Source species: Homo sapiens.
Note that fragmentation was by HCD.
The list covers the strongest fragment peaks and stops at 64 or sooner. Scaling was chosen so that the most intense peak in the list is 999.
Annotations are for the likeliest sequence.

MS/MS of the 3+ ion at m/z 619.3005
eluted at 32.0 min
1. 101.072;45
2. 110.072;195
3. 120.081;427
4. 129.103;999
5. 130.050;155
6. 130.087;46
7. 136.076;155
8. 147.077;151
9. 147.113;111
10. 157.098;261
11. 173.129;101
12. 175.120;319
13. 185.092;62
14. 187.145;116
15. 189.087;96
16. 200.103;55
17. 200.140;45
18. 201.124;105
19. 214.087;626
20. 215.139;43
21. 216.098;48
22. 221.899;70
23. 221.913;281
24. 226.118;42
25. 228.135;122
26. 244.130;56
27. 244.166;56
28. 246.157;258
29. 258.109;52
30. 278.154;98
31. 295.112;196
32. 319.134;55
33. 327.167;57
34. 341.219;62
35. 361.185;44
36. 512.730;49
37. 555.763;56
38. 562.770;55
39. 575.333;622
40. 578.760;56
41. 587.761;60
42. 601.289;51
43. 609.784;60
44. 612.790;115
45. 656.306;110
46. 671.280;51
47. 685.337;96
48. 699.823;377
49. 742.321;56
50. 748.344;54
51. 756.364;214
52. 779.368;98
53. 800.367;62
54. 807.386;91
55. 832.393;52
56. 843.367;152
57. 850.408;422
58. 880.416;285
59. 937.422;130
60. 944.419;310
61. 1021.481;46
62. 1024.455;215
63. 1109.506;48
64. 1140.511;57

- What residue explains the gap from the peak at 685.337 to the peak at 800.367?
  For a gap of 115.030, the match is aspartate (D), with residue mass 115.027.

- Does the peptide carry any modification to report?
  No, none to report.

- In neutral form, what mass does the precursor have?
  Mass (neutral) 1854.880 Da, computed as (m/z − 1.00728) × 3.

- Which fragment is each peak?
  {"y1+": 175.120, "y6+": 685.337, "y7+": 800.367, "y8+": 937.422, "y9+": 1024.455, "y9++": 512.730, "y11++": 612.790, "y12++": 656.306, "y13++": 699.823, "y14++": 756.364, "y16++": 850.408, "b2+": 157.098, "b3+": 244.130, "b3-H2O+": 226.118, "b4-H2O+": 327.167, "b17-H2O++": 832.393, "a2+": 129.103, "imm Q": 101.072, "imm H": 110.072}

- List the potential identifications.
  - GVSTLSSTVSHDSQSAHR, probability 99%

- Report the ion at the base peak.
  The peak at m/z 129.103 belongs to a2+, i.e. the first 2 residues (GV), charge 1+, minus CO.

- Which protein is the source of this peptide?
  Mitogen-activated protein kinase kinase kinase 5 (MAP3K5, Q99683), residues 1222 to 1239.

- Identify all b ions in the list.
  b2 and b3.

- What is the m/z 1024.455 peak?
  Peak at m/z 1024.455, assigned y9+: the last 9 residues (SHDSQSAHR), charge 1+.